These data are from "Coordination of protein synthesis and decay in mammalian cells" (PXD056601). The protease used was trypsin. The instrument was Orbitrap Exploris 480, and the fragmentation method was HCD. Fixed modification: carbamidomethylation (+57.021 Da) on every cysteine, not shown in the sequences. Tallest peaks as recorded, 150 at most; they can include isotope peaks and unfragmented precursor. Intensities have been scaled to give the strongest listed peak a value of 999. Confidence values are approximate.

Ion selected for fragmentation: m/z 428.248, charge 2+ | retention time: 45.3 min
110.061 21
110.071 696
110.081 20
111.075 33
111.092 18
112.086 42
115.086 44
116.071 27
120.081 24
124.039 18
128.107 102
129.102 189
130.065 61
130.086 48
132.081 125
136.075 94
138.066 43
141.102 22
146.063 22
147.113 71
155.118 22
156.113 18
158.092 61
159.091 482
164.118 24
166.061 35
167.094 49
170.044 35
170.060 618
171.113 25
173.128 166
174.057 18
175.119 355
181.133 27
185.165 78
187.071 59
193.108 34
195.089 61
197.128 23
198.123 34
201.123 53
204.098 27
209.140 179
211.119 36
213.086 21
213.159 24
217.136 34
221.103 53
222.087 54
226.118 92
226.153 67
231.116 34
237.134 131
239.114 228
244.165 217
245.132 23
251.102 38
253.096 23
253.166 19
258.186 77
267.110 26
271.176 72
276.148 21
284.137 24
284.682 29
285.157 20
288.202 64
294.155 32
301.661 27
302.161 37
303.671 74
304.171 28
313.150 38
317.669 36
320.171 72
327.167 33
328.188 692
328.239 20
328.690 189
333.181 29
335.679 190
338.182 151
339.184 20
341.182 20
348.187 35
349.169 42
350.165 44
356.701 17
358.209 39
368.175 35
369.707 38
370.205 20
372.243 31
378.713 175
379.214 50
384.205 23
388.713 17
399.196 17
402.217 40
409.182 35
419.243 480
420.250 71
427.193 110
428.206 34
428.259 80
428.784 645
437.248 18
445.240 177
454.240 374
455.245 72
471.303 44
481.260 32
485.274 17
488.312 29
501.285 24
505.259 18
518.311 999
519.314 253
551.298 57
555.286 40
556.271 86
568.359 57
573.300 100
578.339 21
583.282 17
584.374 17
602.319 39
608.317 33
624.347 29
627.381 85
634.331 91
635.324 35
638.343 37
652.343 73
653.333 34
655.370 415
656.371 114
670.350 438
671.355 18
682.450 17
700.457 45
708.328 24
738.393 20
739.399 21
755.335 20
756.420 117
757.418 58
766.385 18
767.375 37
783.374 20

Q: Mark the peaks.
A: y1 +R at 175.12; y2 +I at 288.20; y3 +M at 419.24; y4 +V at 518.31; y5 +H at 655.37; y5++ at 328.19; y6 +T at 756.42; y6++ at 378.71; b2 +VT at 201.12; b3 +H at 338.18; b4 +V at 437.25; y1-NH3 at 158.09; y2-NH3 at 271.18; y3-NH3 at 402.22; y4-NH3 at 501.29; y5-NH3 at 638.34; y6-H2O++ at 369.71; b3-H2O at 320.17; a2 at 173.13; internal-HV-CO at 209.14; internal-TH-CO at 211.12; internal-MI-CO at 217.14; internal-TH-H2O at 221.10; internal-VM at 231.12; internal-HV at 237.13; internal-TH at 239.11; internal-MI at 245.13; internal-HVM at 368.18; internal-HVMI at 481.26; immonium H at 110.07; immonium R-NH3 at 112.09; immonium H isotope at 111.08; y5++ isotope at 328.69; b3 isotope at 339.18; y6++ isotope at 379.21; y3 isotope at 420.25; y4 isotope at 519.31; y5 isotope at 656.37; y6 isotope at 757.42

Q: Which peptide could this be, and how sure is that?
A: VTHVMIR (confidence 0.99)

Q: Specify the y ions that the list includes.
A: y1, y2, y3, y4, y5 and y6.

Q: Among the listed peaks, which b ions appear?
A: b2, b3 and b4.

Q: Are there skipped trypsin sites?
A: No missed sites.

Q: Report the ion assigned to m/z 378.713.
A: The peak at m/z 378.713 comes from y6++, that is, the last 6 residues (THVMIR), charge 2+.